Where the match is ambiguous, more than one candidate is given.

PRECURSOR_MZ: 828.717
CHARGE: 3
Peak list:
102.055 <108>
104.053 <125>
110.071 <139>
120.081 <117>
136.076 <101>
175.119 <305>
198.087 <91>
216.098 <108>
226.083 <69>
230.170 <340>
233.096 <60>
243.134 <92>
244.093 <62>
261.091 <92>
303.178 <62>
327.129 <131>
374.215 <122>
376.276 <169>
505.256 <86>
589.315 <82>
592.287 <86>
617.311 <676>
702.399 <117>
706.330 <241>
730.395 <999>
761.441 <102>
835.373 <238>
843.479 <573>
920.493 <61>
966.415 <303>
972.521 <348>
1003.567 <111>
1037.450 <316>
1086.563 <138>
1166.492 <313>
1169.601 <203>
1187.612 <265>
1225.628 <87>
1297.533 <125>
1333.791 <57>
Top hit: (tmt)-GGSGELLENTMEAMENSMAQR
Confidence in the match: 99%
Chemical formula: C96[13C]4H167N28[15N]O38S3
Monoisotopic mass: 2483.1293 Da
Share of listed intensity explained: 86%
Labelled peaks: y1 +R 175.119, y2 +Q 303.178, y3 +A 374.215, y4 +M 505.256, y5 +S 592.287, y6 +N 706.330, y7 +E 835.373, y8 +M 966.415, y9 +A 1037.450, y10 +E 1166.492, y11 +M 1297.533, b5 617.311, b6 +L 730.395, b7 +L 843.479, b8 +E 972.521, b9 +N 1086.563, b10 +T 1187.612, b10-18 1169.601, a5 589.315, a6 702.399, int NT-18 198.087, int NT 216.098, int EN-18 226.083, int TM 233.096, int EL 243.134, int EN 244.093, int ME 261.091, imm. E 102.055, imm. M 104.053, tag ion 230.170

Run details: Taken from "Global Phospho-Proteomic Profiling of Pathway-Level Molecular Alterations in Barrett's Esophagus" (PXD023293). This one is from Homo sapiens. The sample: material: esophageal biopsy; multiplexed: Barrett's esophagus, paired adjacent normal and non-Barrett's control biopsies. The proteins underwent trypsin digestion. The spectra were recorded on Q Exactive HF-X. Charge deconvolution was applied to those fragments whose charge was readable.